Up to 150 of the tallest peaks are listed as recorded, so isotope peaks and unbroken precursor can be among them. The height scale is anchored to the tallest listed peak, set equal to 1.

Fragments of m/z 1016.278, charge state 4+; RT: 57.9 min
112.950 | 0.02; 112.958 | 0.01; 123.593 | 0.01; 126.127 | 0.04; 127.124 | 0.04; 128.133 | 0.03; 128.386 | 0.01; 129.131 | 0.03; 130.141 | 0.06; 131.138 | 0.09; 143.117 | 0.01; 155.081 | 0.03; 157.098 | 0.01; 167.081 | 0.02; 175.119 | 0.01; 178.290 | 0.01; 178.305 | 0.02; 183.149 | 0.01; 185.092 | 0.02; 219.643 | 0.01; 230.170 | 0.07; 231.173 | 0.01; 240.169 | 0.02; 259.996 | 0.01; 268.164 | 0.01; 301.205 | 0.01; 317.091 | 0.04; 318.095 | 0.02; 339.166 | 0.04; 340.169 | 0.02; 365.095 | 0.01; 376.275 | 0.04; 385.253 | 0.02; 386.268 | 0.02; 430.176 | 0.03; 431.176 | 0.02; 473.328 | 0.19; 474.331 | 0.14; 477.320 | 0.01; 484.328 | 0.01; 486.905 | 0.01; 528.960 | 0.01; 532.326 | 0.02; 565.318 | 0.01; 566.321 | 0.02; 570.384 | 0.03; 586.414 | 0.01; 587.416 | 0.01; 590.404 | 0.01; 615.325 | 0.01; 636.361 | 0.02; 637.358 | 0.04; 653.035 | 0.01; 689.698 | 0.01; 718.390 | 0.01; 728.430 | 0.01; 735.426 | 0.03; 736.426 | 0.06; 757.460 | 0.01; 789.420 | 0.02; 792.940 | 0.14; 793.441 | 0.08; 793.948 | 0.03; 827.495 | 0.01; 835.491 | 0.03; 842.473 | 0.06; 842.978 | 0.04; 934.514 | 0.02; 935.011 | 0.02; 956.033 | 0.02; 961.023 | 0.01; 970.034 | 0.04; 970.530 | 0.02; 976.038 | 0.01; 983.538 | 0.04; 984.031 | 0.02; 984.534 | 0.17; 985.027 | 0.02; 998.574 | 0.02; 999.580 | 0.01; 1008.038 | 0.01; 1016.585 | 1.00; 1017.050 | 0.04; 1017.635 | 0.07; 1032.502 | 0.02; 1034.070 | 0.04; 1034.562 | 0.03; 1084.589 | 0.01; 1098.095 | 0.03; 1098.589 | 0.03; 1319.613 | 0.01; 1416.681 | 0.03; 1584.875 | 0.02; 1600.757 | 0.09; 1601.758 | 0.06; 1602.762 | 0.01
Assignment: (tmt)-RPETK(tmt)PGSTGDVPSAQQPGIPSPSAENEAGEFPLR
Conf.: confident, 99%
Modifications: a TMT 6/10/11-plex tag on the N-terminus and a TMT 6/10/11-plex tag on K5
Formula: C170[13C]8H283N47[15N]2O59
Monoisotopic mass: 4061.0860 Da
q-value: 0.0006
Protein: Raftlin (Rftn1, Q6A0D4)
Residues: 220-254
Observed mass: 4061.083 Da
Stretches of unproven order: P2-G10, P13-S14, P18-I20, P21-S22, S24-E26, N27-E28, G30-E31, P33-L34
Peaks accounted for:
- 126.127: reporter ion
- 127.124: reporter ion
- 128.133: reporter ion
- 129.131: reporter ion
- 130.141: reporter ion
- 131.138: reporter ion
- 175.119: y1
- 230.170: whole tag
- 231.173: whole tag iso1
- 268.164: PGI internal
- 385.253: y3
- 386.268: b1
- 528.960: b11+++
- 532.326: y4
- 689.698: b16+++
- 718.390: y6
- 735.426: b10++
- 789.420: y7
- 792.940: b11++
- 793.441: b11++ iso1
- 793.948: b11++ iso2
- 842.473: b12++
- 842.978: b12++ iso1
- 934.514: b14++
- 935.011: b14++ iso1
- 961.023: b15-H2O++
- 970.034: b15++
- 970.530: b15++ iso1
- 1032.502: y9
- 1034.070: b16++
- 1098.095: b17++
- 1098.589: b17++ iso1
- 1319.613: y12
- 1416.681: y13
- 1584.875: b11
- 1600.757: y15
- 1601.758: y15 iso1
- 1602.762: y15 iso2

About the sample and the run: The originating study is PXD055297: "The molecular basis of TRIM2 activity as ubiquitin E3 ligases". The study's record names Homo sapiens and Mus musculus. The sample was digested using trypsin. Which fragmentation method? HCD.